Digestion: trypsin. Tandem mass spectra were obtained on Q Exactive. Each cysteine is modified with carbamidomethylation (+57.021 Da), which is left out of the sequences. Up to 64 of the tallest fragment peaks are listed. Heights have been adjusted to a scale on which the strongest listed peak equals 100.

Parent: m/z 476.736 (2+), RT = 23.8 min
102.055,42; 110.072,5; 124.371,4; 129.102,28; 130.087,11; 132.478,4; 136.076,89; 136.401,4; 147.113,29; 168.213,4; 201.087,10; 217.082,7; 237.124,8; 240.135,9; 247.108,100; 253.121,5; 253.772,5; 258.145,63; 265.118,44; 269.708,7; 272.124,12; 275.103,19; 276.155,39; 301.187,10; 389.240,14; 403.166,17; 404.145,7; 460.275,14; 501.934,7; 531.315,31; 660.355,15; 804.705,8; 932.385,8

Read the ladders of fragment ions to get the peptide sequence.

The 2+ precursor ion, m/z 476.736, has neutral mass 951.457 Da.

y series, C-terminal end first, starting from the mass of water plus a proton (19.018):
y1 147.113: +128.095 = K
y2 276.155: +129.042 = E
y3 389.240: +113.085 = L/I
y4 460.275: +71.035 = A
y5 531.315: +71.040 = A
y6 660.355: +129.040 = E
What remains between the final y ion and the whole peptide (MH+)? 292.11 = a gap, perhaps E + Y

Partial sequence: <gap 292.11>EAALEK. L stands for leucine or isoleucine, which have the same mass.

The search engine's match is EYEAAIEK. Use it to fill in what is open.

292.11: EY, 292.106 by calculation
Total: 951.455 Da calculated, 951.457 Da from the precursor.

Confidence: 99%
Annotated peaks:
- y1, 147.113
- y2, 276.155
- y3, 389.240
- y4, 460.275
- y5, 531.315
- y6, 660.355
- y1-H2O, 129.102
- y1-NH3, 130.087
- y2-H2O, 258.145
- b2-H2O, 275.103
- b3-H2O, 404.145
- a1, 102.055
- a2, 265.118
- internal EA, 201.087
- internal EAA, 272.124
- immonium Y, 136.076